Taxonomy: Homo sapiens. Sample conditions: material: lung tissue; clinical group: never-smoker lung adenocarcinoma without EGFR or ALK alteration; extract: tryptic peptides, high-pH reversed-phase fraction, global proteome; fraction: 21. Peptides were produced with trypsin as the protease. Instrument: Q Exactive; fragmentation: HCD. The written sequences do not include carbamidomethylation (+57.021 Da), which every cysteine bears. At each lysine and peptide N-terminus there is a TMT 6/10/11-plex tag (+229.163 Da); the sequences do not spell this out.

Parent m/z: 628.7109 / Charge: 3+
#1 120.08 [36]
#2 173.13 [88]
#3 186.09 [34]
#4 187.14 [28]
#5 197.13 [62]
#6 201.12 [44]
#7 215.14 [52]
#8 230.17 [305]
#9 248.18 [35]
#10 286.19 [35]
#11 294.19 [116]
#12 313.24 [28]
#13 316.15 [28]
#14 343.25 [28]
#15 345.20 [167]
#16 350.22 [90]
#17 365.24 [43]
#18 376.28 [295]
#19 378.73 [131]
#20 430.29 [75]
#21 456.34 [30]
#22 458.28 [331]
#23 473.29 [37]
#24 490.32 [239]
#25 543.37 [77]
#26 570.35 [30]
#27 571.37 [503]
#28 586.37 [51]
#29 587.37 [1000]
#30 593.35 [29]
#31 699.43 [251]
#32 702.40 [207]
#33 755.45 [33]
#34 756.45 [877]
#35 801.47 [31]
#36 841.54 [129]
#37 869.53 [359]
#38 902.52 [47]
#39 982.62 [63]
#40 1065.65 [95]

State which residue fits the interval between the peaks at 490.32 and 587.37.
A difference of 97.05 is observed; it matches proline (P), residue mass 97.05.

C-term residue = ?
Lysine (K).

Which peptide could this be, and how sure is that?
DLIQGLLTVDPNK
Probability correct: 99%

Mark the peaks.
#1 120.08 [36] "?"
#2 173.13 [88] "int TV-CO"
#3 186.09 [34] "int QG"
#4 187.14 [28] "int LT-CO"
#5 197.13 [62] "int LT-H2O"
#6 201.12 [44] "int TV"
#7 215.14 [52] "int LT"
#8 230.17 [305] "intact tag"
#9 248.18 [35] "?"
#10 286.19 [35] "?"
#11 294.19 [116] "y3²⁺"
#12 313.24 [28] "?"
#13 316.15 [28] "int TVD"
#14 343.25 [28] "?"
#15 345.20 [167] "b1"
#16 350.22 [90] "?"
#17 365.24 [43] "?"
#18 376.28 [295] "y1"
#19 378.73 [131] "?"
#20 430.29 [75] "a2"
#21 456.34 [30] "?"
#22 458.28 [331] "b2"
#23 473.29 [37] "y2-NH3"
#24 490.32 [239] "y2"
#25 543.37 [77] "a3"
#26 570.35 [30] "y3-NH3"
#27 571.37 [503] "b3"
#28 586.37 [51] "?"
#29 587.37 [1000] "y3"
#30 593.35 [29] "y9²⁺"
#31 699.43 [251] "b4"
#32 702.40 [207] "y4"
#33 755.45 [33] "?"
#34 756.45 [877] "b5"
#35 801.47 [31] "y5"
#36 841.54 [129] "a6"
#37 869.53 [359] "b6"
#38 902.52 [47] "y6"
#39 982.62 [63] "b7"
#40 1065.65 [95] "b8-H2O"

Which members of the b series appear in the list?
b1, b2, b3, b4, b5, b6 and b7.

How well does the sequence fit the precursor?
The theoretical m/z is 628.7117, which gives an error of -1.3 ppm.